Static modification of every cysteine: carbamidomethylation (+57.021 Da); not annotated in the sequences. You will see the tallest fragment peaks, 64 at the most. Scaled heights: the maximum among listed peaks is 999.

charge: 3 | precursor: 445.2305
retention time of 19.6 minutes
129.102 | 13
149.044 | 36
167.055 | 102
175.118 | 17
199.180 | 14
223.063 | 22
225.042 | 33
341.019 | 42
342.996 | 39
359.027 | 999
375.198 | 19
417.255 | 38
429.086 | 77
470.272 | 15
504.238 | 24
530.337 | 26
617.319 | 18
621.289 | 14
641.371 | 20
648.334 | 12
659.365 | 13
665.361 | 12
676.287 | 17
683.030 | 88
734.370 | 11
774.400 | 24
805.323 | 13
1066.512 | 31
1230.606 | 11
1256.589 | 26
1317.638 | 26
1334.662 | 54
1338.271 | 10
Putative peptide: KLAEQM(+15.99)LEAER
Certainty: fairly high
Backbone bonds with an ion: 4 of 10
Organism: Drosophila melanogaster
Precursor neutral mass: 1332.670 Da
Order not fixed by the main ion series: K1-M6, A9-E10
Peak labels: 175.118 y1; 375.198 y3; 504.238 y4; 617.319 y5

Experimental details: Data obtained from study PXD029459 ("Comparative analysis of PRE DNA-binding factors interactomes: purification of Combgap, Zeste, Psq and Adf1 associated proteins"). Sample source (organism): Drosophila melanogaster. S2 nuclear extract immunoprecipitated with antibody-coupled protein A Sepharose, SDS elution, TCA precipitation, SDC reduction/alkylation, trypsin digestion, SDB-RPS StageTip cleanup; nanoLC C18 reverse phase, Orbitrap Fusion Lumos, DDA with HCD. Digestion: trypsin. Instrument: Orbitrap Fusion Lumos.